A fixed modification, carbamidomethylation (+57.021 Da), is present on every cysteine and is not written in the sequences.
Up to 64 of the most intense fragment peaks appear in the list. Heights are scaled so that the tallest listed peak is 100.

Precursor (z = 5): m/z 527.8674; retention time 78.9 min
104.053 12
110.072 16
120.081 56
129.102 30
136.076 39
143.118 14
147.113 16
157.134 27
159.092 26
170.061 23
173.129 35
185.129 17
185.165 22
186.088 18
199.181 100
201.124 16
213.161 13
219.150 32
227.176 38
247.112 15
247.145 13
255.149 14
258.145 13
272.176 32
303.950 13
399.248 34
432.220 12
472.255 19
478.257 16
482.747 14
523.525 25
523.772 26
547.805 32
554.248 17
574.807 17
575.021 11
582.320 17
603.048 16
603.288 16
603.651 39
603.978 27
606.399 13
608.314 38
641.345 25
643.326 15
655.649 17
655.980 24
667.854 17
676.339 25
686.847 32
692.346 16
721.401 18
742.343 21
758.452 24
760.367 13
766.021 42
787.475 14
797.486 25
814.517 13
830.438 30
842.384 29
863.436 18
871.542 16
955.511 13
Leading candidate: ILLAMEHGNHFSLGCPHLGYAAAR
Chance of being right: 90%
Molecular formula: C117H179N35O31S2
Bond coverage: 10 of 23
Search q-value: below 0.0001
Protein: Sphingosine kinase 2 (Sphk2, Q9JIA7)
Organism: Mus musculus
Measured neutral mass: 2634.301 Da
Matched peaks:
mz,ion
608.314,y6+
721.401,y7+
955.511,y9+
478.257,y9++
643.326,y12++
686.847,y13++
760.367,y14++
655.649,y18+++
742.343,y20+++
766.021,y21+++
227.176,b2+
199.181,a2+
258.145,SLG internal
104.053,imm M
110.072,imm H
120.081,imm F
136.076,imm Y
655.980,y18+++ isotope

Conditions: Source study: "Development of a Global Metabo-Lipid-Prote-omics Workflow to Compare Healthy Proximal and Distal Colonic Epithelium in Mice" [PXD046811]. The biological source of the sample is Mus musculus. Recorded for this sample: genotype: wild type; health: healthy. For digestion, trypsin was used. Fragment spectra were generated by HCD and measured on Q Exactive HF-X.